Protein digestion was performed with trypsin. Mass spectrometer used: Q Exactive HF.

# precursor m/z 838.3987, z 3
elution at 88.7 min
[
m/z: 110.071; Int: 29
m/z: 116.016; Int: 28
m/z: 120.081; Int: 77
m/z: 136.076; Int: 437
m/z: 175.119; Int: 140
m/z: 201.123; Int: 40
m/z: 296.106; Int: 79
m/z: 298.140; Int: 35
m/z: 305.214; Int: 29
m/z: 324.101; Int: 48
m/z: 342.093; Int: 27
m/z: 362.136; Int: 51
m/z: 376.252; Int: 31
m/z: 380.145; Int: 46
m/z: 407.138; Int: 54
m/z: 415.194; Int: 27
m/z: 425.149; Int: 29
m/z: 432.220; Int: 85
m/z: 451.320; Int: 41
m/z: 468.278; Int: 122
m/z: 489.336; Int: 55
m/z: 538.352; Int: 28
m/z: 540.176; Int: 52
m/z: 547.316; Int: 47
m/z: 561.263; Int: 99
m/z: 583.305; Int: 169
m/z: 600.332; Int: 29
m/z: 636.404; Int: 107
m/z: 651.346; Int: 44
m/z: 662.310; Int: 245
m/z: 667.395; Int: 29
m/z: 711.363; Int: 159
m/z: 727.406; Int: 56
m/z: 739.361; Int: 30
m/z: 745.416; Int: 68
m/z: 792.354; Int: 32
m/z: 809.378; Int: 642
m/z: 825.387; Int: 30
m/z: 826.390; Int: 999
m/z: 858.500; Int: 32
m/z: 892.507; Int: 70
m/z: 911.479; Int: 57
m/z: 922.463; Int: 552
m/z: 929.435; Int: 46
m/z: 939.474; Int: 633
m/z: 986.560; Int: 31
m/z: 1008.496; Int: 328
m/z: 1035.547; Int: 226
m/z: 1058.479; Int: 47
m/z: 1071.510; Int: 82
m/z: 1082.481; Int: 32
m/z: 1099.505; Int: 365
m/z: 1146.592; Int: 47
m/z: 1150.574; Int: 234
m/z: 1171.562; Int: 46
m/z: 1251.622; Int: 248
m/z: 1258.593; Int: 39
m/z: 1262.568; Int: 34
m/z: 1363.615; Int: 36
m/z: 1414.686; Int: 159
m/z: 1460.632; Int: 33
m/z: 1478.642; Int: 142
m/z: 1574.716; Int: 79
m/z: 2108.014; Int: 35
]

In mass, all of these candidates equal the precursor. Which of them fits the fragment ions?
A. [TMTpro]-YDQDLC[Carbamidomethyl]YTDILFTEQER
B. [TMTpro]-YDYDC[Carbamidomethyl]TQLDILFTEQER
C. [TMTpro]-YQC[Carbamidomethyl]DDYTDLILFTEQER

A fits best.

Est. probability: 99%
Annotation: 175.119 (y1), 432.220 (y3), 561.263 (y4), 662.310 (y5), 809.378 (y6), 922.463 (y7), 1035.547 (y8), 1150.574 (y9), 1251.622 (y10), 1414.686 (y11), 1574.716 (y12), 468.278 (b1), 583.305 (b2), 711.363 (b3), 826.390 (b4), 939.474 (b5), 1099.505 (b6), 1262.568 (b7), 1363.615 (b8), 1478.642 (b9), 415.194 (y3-NH3), 792.354 (y6-NH3), 1082.481 (b6-NH3), 1460.632 (b9-H2O), 911.479 (a5), 1071.510 (a6), 296.106 (int. C[Carbamidomethyl]Y-CO), 324.101 (int. C[Carbamidomethyl]Y), 362.136 (int. YTD-H2O), 380.145 (int. YTD), 407.138 (int. C[Carbamidomethyl]YT-H2O), 425.149 (int. C[Carbamidomethyl]YT), 540.176 (int. C[Carbamidomethyl]YTD), 120.081 (immonium F), 136.076 (immonium Y), 305.214 (tag ion)
Probably co-isolated: [TMTpro]-AGGGPTLQC[Carbamidomethyl]PPPSSPEIAASLEYDYEAIR [z=4] - 547.316 (b4), 651.346 (y5), 745.416 (b6), 858.500 (b7), 929.435 (y7), 986.560 (b8), 1058.479 (y8), 1146.592 (b9), 1171.562 (y9), 1258.593 (y10), 2108.014 (y19)